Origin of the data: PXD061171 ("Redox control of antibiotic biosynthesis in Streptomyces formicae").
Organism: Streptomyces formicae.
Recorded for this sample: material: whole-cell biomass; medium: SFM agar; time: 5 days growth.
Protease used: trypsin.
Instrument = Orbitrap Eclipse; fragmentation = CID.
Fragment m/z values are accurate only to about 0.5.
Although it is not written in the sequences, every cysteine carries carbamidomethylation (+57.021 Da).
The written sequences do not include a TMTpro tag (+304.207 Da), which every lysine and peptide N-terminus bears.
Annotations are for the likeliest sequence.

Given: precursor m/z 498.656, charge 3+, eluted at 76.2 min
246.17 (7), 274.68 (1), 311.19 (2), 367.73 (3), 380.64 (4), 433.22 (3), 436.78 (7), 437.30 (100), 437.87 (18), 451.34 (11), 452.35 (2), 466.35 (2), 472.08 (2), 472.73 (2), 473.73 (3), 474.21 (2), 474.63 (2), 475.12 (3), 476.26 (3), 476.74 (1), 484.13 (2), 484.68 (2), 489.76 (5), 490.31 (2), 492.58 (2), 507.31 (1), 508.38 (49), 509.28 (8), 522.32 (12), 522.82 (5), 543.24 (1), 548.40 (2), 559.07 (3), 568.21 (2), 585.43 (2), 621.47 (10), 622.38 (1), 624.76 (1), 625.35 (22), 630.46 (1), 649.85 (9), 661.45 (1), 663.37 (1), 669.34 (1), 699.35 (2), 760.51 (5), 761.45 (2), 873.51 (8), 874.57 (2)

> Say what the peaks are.
437.30 is b(6)^2 | 508.38 is y(2) | 522.32 is b(8)^2 | 451.34 is y(1) | 621.47 is y(3) | 873.51 is b(6) | 509.28 is y(2) 13C | 760.51 is b(5) | 367.73 is y(4)^2 | 874.57 is b(6) 13C | 311.19 is y(3)^2 | 452.35 is y(1) 13C | 761.45 is b(5) 13C | 622.38 is y(3) 13C | 661.45 is b(4)

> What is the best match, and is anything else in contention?
AADVVILGK [99%]

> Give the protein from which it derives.
Glutamyl-tRNA(Gln) amidotransferase subunit A (gatA, A0A291QGR4), residues 114 to 122.

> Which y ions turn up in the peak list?
y1, y2, y3 and y4.

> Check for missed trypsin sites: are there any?
Zero.

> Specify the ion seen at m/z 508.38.
The ion observed at m/z 508.38 is y(2). It represents the last 2 residues (GK), charge 1+.